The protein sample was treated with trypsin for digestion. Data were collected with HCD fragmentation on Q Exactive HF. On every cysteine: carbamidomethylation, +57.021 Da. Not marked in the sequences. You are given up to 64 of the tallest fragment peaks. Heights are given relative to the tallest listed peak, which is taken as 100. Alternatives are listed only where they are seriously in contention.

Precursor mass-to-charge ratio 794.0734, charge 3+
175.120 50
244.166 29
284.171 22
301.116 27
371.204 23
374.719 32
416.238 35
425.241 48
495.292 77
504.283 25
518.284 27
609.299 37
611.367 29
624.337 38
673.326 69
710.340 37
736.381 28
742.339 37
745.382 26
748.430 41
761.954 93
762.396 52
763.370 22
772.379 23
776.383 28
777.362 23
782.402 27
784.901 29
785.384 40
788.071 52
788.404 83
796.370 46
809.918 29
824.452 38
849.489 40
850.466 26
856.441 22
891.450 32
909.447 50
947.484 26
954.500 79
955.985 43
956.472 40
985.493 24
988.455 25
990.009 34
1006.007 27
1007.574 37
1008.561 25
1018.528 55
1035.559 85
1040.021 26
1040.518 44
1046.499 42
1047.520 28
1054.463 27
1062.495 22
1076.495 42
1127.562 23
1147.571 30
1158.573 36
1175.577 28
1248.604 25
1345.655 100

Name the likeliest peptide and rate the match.
RPPLFHTWPTTHFYEVSHK
Match probability: 99%

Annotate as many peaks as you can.
284.17 is y2; 371.20 is y3; 374.72 is b6²⁺; 416.24 is b7-H2O²⁺; 425.24 is b7²⁺; 518.28 is b8²⁺; 611.37 is b5; 673.33 is y11²⁺; 736.38 is b12²⁺; 748.43 is b6; 782.40 is internal-PLFHTW; 788.07 is parent-H2O³⁺; 788.40 is parent-NH3³⁺; 809.92 is b13²⁺; 849.49 is b7; 891.45 is b14²⁺; 909.45 is y7; 955.99 is b15²⁺; 1018.53 is b8-NH3; 1035.56 is b8; 1040.02 is b17-H2O²⁺; 1040.52 is b17-NH3²⁺; 1046.50 is y8; 1147.57 is y9; 1248.60 is y10; 1345.66 is y11

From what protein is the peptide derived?
Cyclin-dependent kinase 2-interacting protein (CINP, Q9BW66), residues 133 to 151.

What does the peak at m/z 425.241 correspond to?
m/z 425.241, ion b7²⁺, the first 7 residues (RPPLFHT), charge 2+.